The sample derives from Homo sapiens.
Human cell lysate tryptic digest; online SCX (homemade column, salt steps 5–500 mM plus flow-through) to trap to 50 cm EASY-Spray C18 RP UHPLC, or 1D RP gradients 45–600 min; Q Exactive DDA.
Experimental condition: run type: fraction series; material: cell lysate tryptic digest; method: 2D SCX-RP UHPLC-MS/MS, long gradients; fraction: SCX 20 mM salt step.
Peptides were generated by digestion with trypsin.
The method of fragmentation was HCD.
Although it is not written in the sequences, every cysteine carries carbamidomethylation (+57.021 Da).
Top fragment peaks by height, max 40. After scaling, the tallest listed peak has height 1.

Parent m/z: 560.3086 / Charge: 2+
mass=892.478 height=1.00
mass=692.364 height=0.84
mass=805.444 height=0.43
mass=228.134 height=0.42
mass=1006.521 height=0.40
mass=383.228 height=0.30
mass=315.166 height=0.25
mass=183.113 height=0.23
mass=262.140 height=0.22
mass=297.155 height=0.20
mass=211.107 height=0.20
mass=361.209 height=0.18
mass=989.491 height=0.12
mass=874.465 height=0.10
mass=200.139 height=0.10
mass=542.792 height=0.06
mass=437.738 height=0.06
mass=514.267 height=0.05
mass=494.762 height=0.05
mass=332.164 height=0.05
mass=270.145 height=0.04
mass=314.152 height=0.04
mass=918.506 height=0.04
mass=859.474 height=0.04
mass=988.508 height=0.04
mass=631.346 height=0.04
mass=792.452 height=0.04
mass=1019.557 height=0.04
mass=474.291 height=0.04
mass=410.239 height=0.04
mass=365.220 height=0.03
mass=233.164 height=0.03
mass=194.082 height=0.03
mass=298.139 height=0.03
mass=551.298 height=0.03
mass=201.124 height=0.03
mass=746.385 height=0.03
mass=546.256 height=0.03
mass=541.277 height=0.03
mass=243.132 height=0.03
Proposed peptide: LNSLMSLVN[Deamidated]K
Match probability: 99%
Elemental formula: C48H86N12O16S | Calculated monoisotopic mass: 1118.6005 Da | Error: +1.9 ppm | Matched intensity: 86% | Cleavages seen: 7 of 9 | Protein match: 26S proteasome non-ATPase regulatory subunit 12 (PSMD12, O00232) | Protein positions: 432-441 | Taxon: Homo sapiens | Neutral mass: 1118.603 Da | Residues the ladder does not order: M5-S6, N9-K10
Marked peaks:
mass=892.478 height=1.00 id=y8
mass=692.364 height=0.84 id=y6
mass=805.444 height=0.43 id=y7
mass=228.134 height=0.42 id=b2
mass=1006.521 height=0.40 id=y9
mass=383.228 height=0.30 id=?
mass=315.166 height=0.25 id=b3
mass=183.113 height=0.23 id=internal-SL-H2O
mass=262.140 height=0.22 id=y2
mass=297.155 height=0.20 id=b3-H2O
mass=211.107 height=0.20 id=b2-NH3
mass=361.209 height=0.18 id=y3
mass=989.491 height=0.12 id=y9-NH3
mass=874.465 height=0.10 id=y8-H2O
mass=200.139 height=0.10 id=a2
mass=542.792 height=0.06 id=?
mass=437.738 height=0.06 id=y8-H2O²⁺
mass=514.267 height=0.05 id=?
mass=494.762 height=0.05 id=y9-H2O²⁺
mass=332.164 height=0.05 id=internal-SLM
mass=270.145 height=0.04 id=?
mass=314.152 height=0.04 id=internal-SLM-H2O
mass=918.506 height=0.04 id=?
mass=859.474 height=0.04 id=?
mass=988.508 height=0.04 id=y9-H2O
mass=631.346 height=0.04 id=?
mass=792.452 height=0.04 id=?
mass=1019.557 height=0.04 id=?
mass=474.291 height=0.04 id=y4
mass=410.239 height=0.04 id=b4-H2O
mass=365.220 height=0.03 id=?
mass=233.164 height=0.03 id=?
mass=194.082 height=0.03 id=?
mass=298.139 height=0.03 id=b3-NH3
mass=551.298 height=0.03 id=precursor-H2O²⁺
mass=201.124 height=0.03 id=internal-SL
mass=746.385 height=0.03 id=?
mass=546.256 height=0.03 id=?
mass=541.277 height=0.03 id=b5-H2O
mass=243.132 height=0.03 id=?